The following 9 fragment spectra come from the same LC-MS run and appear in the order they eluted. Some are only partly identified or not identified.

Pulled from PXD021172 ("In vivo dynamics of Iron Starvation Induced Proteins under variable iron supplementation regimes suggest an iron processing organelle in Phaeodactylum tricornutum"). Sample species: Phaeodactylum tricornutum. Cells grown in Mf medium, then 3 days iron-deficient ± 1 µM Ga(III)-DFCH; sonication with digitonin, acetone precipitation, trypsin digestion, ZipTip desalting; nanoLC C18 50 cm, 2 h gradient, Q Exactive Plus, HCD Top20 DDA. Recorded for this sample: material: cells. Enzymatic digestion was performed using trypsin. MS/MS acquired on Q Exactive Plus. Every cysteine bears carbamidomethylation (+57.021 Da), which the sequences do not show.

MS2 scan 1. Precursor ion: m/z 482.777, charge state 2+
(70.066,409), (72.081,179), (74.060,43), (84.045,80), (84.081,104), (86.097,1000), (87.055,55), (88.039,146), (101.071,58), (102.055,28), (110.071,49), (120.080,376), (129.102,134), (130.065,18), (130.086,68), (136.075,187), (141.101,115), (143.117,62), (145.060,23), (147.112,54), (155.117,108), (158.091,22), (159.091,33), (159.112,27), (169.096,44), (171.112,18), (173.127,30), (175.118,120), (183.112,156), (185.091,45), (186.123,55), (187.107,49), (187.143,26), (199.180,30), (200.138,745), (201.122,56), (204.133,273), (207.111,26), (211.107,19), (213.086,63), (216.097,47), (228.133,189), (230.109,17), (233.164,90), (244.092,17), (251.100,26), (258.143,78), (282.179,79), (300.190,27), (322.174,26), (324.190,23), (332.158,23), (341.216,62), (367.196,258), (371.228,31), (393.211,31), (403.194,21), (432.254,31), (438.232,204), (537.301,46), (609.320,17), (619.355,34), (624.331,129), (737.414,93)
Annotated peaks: -
What it could be: unknown

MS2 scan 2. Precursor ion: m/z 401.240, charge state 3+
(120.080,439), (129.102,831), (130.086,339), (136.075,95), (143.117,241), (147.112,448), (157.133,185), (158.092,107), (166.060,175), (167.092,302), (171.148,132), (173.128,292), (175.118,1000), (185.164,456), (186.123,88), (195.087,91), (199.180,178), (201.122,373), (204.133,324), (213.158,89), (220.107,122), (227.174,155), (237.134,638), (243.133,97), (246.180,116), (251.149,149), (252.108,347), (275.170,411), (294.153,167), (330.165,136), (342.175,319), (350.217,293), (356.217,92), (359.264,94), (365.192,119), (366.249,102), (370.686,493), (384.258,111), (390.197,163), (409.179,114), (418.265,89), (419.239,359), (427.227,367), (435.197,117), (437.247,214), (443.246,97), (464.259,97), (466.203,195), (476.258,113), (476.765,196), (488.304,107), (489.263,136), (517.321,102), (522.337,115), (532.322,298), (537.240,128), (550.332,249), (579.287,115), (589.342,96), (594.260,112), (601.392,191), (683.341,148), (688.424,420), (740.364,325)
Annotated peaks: -
What it could be: none found

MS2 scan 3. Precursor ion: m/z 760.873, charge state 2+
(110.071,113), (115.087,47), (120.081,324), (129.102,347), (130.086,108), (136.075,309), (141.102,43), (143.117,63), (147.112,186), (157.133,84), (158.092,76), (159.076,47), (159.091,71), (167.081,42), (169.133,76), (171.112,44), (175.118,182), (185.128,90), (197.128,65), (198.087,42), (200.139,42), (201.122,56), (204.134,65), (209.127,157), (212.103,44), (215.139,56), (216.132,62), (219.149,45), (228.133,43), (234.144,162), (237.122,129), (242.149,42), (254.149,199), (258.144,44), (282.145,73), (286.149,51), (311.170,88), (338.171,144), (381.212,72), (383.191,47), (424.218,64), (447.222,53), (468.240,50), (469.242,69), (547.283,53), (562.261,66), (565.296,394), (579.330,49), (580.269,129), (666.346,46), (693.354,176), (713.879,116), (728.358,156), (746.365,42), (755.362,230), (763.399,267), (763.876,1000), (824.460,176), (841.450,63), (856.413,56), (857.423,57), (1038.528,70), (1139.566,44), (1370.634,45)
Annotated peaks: -
What it could be: no reliable match

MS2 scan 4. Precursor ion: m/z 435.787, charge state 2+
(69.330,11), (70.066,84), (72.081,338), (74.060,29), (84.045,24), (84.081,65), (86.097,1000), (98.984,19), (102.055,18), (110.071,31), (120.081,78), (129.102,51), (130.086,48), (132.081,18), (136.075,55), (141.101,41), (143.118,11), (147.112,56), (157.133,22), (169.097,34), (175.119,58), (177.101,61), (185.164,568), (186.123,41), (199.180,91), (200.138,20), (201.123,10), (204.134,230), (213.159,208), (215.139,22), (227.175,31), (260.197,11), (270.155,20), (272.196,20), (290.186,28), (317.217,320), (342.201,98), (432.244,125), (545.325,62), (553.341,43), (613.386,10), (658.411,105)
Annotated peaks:
- 72.081: imm V
- 84.081: imm K-17
- 86.097: imm L/I
- 129.102: y1-18
- 130.086: y1-17
- 147.112: y1
- 185.164: IV-28 internal
- 186.123: y2-18
- 199.180: a2
- 204.134: y2
- 213.159: IV internal
- 227.175: b2
- 317.217: y3
- 432.244: y4
What it could be:
1. LLIVDLGK, 80%

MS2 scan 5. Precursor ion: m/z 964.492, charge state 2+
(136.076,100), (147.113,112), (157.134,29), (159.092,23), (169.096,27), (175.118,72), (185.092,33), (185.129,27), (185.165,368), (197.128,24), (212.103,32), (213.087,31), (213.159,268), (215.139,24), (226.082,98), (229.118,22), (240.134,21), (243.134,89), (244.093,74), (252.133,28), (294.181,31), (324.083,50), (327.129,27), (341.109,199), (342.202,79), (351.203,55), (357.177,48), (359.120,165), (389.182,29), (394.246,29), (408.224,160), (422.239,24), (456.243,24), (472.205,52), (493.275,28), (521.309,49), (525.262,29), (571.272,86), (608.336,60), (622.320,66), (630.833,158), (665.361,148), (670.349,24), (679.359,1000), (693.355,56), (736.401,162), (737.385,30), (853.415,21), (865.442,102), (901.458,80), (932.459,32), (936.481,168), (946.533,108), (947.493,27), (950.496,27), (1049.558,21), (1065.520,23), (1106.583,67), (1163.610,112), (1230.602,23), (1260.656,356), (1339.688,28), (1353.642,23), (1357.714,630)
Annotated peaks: -
What it could be: unassigned

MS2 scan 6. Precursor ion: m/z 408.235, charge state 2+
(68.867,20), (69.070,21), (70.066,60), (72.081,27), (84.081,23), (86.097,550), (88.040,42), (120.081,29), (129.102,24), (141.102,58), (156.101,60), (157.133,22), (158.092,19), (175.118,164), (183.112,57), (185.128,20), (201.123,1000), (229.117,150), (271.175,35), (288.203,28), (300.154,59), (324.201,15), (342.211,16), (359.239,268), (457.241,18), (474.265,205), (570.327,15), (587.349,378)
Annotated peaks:
- 86.097: imm L/I
- 88.040: a1
- 157.133: AI-28 internal
- 158.092: y1-17
- 175.118: y1
- 185.128: AI internal
- 201.123: a2
- 229.117: b2
- 271.175: y2-17
- 288.203: y2
- 300.154: LDA internal
- 342.211: y3-17
- 359.239: y3
- 457.241: y4-17
- 474.265: y4
- 570.327: y5-17
- 587.349: y5
What it could be:
1. DILDAIR, 90%
Monoisotopic mass: 814.4549 Da | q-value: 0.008 | From protein: Uncharacterized protein (PHATRDRAFT_25067, B7FR38) | Species: Phaeodactylum tricornutum

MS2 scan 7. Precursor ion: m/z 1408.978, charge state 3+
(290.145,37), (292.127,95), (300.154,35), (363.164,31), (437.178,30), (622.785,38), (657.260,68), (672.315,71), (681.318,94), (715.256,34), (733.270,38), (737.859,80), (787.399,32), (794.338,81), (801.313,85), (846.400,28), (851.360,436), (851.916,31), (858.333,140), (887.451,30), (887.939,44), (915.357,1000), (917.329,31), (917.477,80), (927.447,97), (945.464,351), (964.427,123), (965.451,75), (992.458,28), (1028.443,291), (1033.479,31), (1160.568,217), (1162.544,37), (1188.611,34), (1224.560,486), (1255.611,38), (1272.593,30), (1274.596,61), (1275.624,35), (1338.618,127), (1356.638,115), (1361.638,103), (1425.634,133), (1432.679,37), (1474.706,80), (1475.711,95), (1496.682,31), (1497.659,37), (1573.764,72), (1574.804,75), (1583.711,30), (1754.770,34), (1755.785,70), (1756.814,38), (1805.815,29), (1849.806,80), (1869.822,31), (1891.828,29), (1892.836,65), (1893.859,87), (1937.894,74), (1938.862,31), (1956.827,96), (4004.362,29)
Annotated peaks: -
What it could be: unidentified

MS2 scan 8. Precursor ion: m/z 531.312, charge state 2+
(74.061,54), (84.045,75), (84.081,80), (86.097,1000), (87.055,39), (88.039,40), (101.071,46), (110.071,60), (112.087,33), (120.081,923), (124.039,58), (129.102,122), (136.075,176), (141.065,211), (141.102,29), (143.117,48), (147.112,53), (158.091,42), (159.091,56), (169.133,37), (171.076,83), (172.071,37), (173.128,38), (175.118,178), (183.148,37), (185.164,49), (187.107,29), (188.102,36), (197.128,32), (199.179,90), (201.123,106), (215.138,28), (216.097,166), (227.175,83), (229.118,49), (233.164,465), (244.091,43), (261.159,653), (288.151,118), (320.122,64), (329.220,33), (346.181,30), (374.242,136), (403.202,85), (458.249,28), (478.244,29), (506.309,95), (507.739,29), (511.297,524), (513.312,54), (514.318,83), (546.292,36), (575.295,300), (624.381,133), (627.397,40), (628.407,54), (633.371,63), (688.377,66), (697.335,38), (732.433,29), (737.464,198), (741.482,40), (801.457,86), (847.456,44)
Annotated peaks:
- 86.097: imm L/I
- 112.087: imm R-17
- 120.081: imm F
- 158.091: y1-17
- 169.133: PV-28 internal
- 175.118: y1
- 197.128: PV internal
- 199.179: LL-28 internal
- 227.175: LL internal
- 233.164: a2
- 261.159: b2
- 288.151: y5(2+)
- 374.242: b3
- 478.244: y4
- 511.297: y5-64
- 575.295: y5
- 624.381: y6-64
- 688.377: y6
- 737.464: y7-64
- 801.457: y7
What it could be:
1. FLLLPVGM[+15.9949]R, 65%

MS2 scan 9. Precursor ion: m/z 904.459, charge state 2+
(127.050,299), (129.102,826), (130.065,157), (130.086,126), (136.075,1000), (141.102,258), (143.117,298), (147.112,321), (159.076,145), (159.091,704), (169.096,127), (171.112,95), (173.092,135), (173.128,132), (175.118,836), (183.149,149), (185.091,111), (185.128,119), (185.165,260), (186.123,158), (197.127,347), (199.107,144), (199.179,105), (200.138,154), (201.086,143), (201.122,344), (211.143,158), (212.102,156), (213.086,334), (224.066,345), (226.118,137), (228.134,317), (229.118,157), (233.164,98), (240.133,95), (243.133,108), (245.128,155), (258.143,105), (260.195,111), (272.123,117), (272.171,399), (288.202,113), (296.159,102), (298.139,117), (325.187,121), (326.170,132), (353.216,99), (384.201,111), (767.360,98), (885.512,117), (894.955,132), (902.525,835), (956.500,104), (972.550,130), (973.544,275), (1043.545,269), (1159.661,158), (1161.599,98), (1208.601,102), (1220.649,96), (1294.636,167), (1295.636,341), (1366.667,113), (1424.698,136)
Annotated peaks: -
What it could be: no peptide assigned